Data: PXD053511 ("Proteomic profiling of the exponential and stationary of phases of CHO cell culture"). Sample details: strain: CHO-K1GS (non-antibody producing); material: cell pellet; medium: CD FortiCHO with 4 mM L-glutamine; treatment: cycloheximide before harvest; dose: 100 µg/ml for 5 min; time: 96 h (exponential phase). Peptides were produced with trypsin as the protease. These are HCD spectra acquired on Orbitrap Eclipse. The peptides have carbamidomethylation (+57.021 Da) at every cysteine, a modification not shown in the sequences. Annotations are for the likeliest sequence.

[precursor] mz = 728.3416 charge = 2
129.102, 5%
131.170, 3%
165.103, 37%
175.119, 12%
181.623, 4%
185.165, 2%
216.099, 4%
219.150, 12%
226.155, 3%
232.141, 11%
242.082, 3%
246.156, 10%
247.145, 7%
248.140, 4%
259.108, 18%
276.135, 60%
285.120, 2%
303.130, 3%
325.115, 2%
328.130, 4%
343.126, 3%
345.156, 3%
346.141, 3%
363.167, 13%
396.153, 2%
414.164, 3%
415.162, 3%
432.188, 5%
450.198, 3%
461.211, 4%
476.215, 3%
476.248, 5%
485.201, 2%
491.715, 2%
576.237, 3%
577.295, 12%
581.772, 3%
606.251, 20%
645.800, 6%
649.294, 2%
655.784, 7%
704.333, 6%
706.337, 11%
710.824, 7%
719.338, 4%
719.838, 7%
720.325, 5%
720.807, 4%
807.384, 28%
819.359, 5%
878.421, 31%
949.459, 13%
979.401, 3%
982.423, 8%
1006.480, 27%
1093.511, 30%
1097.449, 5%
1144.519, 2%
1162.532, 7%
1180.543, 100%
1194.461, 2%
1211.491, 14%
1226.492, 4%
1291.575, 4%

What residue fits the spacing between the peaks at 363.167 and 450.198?
Gap 87.031: serine (S), residue mass 87.032.

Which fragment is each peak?
175.119 = y1, 216.099 = int QS, 246.156 = y2, 248.140 = a2, 259.108 = b2-NH3, 276.135 = b2, 285.120 = int QSS-H2O, 303.130 = int QSS, 345.156 = b3-H2O, 346.141 = b3-NH3, 363.167 = b3, 432.188 = b4-H2O, 450.198 = b4, 476.248 = y4, 577.295 = y5, 581.772 = y12-H2O^2, 645.800 = y13-H2O^2, 649.294 = b7, 706.337 = y6, 719.338 = precursor-H2O^2, 807.384 = y7, 878.421 = y8, 949.459 = y9, 1006.480 = y10, 1093.511 = y11, 1162.532 = y12-H2O, 1180.543 = y12, 1291.575 = y13-NH3

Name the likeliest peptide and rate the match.
FQSSGAATETTEAR (confident)
Another precursor seems to contribute: FVNDYDKDNDGR (2+, m/z 729.32): 232.141 = y2, 247.145 = b2, 461.211 = y4, 476.215 = b4, 576.237 = y5, 704.333 = y6, 819.359 = y7, 982.423 = y8, 1097.449 = y9, 1211.491 = y10, 1226.492 = b10